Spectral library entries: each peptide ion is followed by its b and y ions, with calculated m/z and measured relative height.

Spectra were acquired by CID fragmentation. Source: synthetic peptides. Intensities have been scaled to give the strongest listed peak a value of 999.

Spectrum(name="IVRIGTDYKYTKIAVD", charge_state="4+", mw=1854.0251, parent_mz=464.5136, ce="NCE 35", mass_to_charge=np.array([550.803, 548.298, 581.321, 378.224, 185.134, 369.261, 213.160, 405.224, 437.575, 646.377, 809.440, 458.570, 608.316, 755.441, 539.366, 545.329, 655.859, 349.538, 523.803, 658.840, 134.045, 233.113, 320.711, 403.892, 439.563, 482.345, 517.968, 605.335, 640.414, 687.351, 719.906, 918.504, 417.234, 776.448]), height=np.array([999, 861, 624, 337, 150, 150, 100, 87, 87, 87, 87, 75, 75, 62, 50, 50, 50, 37, 37, 37, 25, 25, 25, 25, 25, 25, 25, 25, 25, 25, 25, 25, 12, 12]), assignment=["y(9)^2", "y(14)^3", "y(15)^3", "b(7)^2", "b(3)^2", "b(3)", "b(2)", "y(7)^2", "b(11)^3", "y(6)", "y(7)", "y(12)^3", "y(10)^2", "b(7)", "b(5)", "y(5)", "b(11)^2", "b(9)^3", "b(9)^2", "y(11)^2", "y(1)", "y(2)", "b(6)^2", "b(10)^3", "y(11)^3", "b(4)", "b(13)^3", "b(10)^2", "b(6)", "y(12)^2", "b(12)^2", "b(8)", "y(4)", "b(13)^2"])

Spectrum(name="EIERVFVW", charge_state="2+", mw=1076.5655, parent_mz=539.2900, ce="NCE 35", mass_to_charge=np.array([873.483, 205.097, 304.166, 774.414, 437.245, 451.234, 627.346, 835.446, 706.404, 528.278, 243.134, 387.711, 550.302]), height=np.array([999, 956, 514, 285, 143, 143, 114, 114, 71, 43, 29, 29, 29]), assignment=["b(7)", "y(1)", "y(2)", "b(6)", "b(7)^2", "y(3)", "b(5)", "y(6)", "y(5)", "b(4)", "b(2)", "b(6)^2", "y(4)"])

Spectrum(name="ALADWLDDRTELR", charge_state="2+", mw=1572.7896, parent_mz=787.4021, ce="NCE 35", mass_to_charge=np.array([1286.601, 674.394, 288.203, 395.214, 518.293, 371.193, 1399.685, 557.272, 602.309, 670.356, 900.410, 1056.511, 751.884, 904.448, 1157.559, 452.728, 509.270, 643.804, 695.341, 1017.532]), height=np.array([999, 878, 636, 363, 272, 212, 212, 182, 182, 151, 91, 91, 61, 61, 61, 30, 30, 30, 30, 30]), assignment=["b(11)", "y(5)", "y(2)", "y(6)^2", "y(4)", "b(4)", "b(12)", "b(5)", "y(9)^2", "b(6)", "b(8)", "b(9)", "y(12)^2", "y(7)", "b(10)", "y(7)^2", "y(8)^2", "b(11)^2", "y(11)^2", "y(8)"])

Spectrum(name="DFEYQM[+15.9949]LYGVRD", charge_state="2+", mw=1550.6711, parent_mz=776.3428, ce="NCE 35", mass_to_charge=np.array([1262.540, 709.824, 446.236, 1106.450, 290.146, 609.299, 1160.541, 943.387, 997.477, 869.419, 722.383, 645.295, 392.145, 555.209, 1163.471, 830.303, 683.267, 389.214, 580.774, 718.829, 263.103, 1289.583, 499.242]), height=np.array([999, 989, 929, 769, 649, 609, 390, 370, 310, 300, 230, 200, 150, 150, 150, 140, 120, 90, 90, 90, 70, 60, 40]), assignment=["b(10)", "b(11)^2", "y(4)", "b(8)", "y(2)", "y(5)", "y(9)", "b(7)", "y(8)", "y(7)", "y(6)", "y(10)^2", "b(3)", "b(4)", "b(9)", "b(6)", "b(5)", "y(3)", "y(9)^2", "y(11)^2", "b(2)", "y(10)", "y(8)^2"])

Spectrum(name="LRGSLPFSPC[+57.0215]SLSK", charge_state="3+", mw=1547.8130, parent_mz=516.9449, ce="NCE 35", mass_to_charge=np.array([429.745, 691.344, 346.176, 389.692, 386.229, 778.376, 527.330, 312.695, 771.451, 858.483, 347.229, 658.345, 701.861, 925.445, 217.634, 234.145, 434.261, 478.272, 594.292, 414.246, 558.287, 640.321]), height=np.array([999, 649, 524, 450, 275, 275, 225, 212, 187, 187, 75, 50, 37, 37, 25, 25, 25, 25, 25, 12, 12, 12]), assignment=["b(8)^2", "y(6)", "y(6)^2", "y(7)^2", "b(7)^2", "y(7)", "b(5)", "b(6)^2", "b(7)", "b(8)", "y(3)", "b(12)^2", "b(13)^2", "y(8)", "y(4)^2", "y(2)", "y(4)", "b(9)^2", "y(5)", "b(4)", "b(10)^2", "y(12)^2"])

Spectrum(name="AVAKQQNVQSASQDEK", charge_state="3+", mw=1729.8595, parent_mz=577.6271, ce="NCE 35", mass_to_charge=np.array([780.884, 764.342, 484.270, 606.273, 728.363, 527.786, 745.366, 446.704, 892.401, 563.304, 496.238, 677.310, 740.405, 420.240, 839.473, 519.241, 553.260, 606.820, 276.155, 370.706, 792.884, 171.113, 391.182, 498.303, 670.849, 242.150, 382.675, 626.362, 681.318, 617.289, 339.159, 830.418, 967.532, 991.469]), height=np.array([999, 380, 250, 230, 230, 210, 210, 150, 150, 140, 110, 110, 110, 100, 100, 90, 90, 90, 60, 50, 50, 40, 40, 40, 40, 30, 30, 30, 30, 20, 10, 10, 10, 10]), assignment=["y(14)^2", "y(7)", "b(9)^2", "y(5)", "b(14)^2", "b(10)^2", "y(13)^2", "y(8)^2", "y(8)", "b(11)^2", "y(9)^2", "y(6)", "b(7)", "b(8)^2", "b(8)", "y(4)", "y(10)^2", "b(12)^2", "y(2)", "b(7)^2", "b(15)^2", "b(2)", "y(3)", "b(5)", "b(13)^2", "b(3)", "y(7)^2", "b(6)", "y(12)^2", "y(11)^2", "y(6)^2", "y(15)^2", "b(9)", "y(9)"])

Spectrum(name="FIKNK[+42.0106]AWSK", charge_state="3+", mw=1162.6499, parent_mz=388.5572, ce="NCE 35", mass_to_charge=np.array([452.256, 509.279, 261.160, 234.145, 420.224, 491.261, 372.724, 246.134]), height=np.array([999, 200, 70, 40, 40, 30, 20, 10]), assignment=["y(7)^2", "b(8)^2", "b(2)", "y(2)", "y(3)", "y(4)", "b(6)^2", "y(4)^2"])

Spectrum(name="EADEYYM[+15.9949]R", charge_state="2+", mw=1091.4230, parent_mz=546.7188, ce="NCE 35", mass_to_charge=np.array([485.218, 648.281, 322.154, 892.351, 446.679, 777.324, 175.119, 445.157, 608.220, 389.165, 201.087, 918.319, 316.114]), height=np.array([999, 849, 300, 160, 130, 120, 80, 40, 40, 30, 20, 20, 10]), assignment=["y(3)", "y(4)", "y(2)", "y(6)", "y(6)^2", "y(5)", "y(1)", "b(4)", "b(5)", "y(5)^2", "b(2)", "b(7)", "b(3)"])

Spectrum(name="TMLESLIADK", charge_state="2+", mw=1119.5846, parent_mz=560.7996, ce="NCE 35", mass_to_charge=np.array([888.504, 775.420, 233.095, 646.377, 446.261, 475.222, 346.180, 859.459, 333.177, 444.755, 788.422, 510.276, 675.338, 974.486, 262.140, 323.692, 1019.544]), height=np.array([999, 350, 280, 210, 140, 130, 110, 110, 90, 90, 90, 80, 70, 70, 60, 20, 10]), assignment=["y(8)", "y(7)", "b(2)", "y(6)", "y(4)", "b(4)", "b(3)", "b(8)", "y(3)", "y(8)^2", "b(7)", "y(9)^2", "b(6)", "b(9)", "y(2)", "y(6)^2", "y(9)"])

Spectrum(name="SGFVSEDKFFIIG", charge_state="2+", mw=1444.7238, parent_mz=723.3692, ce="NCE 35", mass_to_charge=np.array([629.311, 685.853, 1257.615, 1144.531, 1055.541, 391.198, 572.769, 607.272, 651.342, 679.853, 850.394, 839.466, 997.463, 292.129, 302.207, 478.230, 577.808, 596.344, 968.509]), height=np.array([999, 879, 519, 140, 70, 60, 50, 50, 40, 40, 40, 30, 30, 20, 20, 20, 20, 20, 20]), assignment=["b(11)^2", "b(12)^2", "b(11)", "b(10)", "y(9)", "b(4)", "b(10)^2", "b(6)", "y(11)^2", "y(12)^2", "b(8)", "y(7)", "b(9)", "b(3)", "y(3)", "b(5)", "y(10)^2", "y(5)", "y(8)"])